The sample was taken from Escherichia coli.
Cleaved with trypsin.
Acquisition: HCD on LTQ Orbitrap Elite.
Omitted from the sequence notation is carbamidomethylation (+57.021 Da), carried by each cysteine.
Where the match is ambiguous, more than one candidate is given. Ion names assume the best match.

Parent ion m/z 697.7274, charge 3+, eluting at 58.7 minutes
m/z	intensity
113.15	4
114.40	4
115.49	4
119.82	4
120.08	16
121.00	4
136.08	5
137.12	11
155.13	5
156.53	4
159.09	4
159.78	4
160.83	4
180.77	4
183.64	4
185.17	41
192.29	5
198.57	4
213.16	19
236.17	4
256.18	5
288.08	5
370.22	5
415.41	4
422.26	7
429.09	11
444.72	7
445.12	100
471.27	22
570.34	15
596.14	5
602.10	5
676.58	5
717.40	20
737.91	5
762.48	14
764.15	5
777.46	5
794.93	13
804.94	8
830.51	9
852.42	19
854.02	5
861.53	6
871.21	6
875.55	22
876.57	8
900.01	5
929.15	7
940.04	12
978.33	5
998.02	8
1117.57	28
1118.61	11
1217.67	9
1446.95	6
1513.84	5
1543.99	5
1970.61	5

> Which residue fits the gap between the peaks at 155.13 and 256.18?
Taking the difference yields 101.05, in agreement with threonine (T), residue mass 101.05.

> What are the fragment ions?
mz,ion
155.13,y1
256.18,y2
370.22,y3
471.27,y4
570.34,y5
717.40,y6
1117.57,y10
213.16,b2
875.55,b8
137.12,y1-H2O
185.17,a2
288.08,int(GDD)
120.08,Imm-F

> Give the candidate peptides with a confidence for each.
1. VLGDK(+8.01)IQLVGDDLFVTNTK(+8.01): 99%

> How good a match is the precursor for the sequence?
Calc. m/z 697.7271, error +0.5 ppm.

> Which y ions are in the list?
y1, y2, y3, y4, y5, y6 and y10.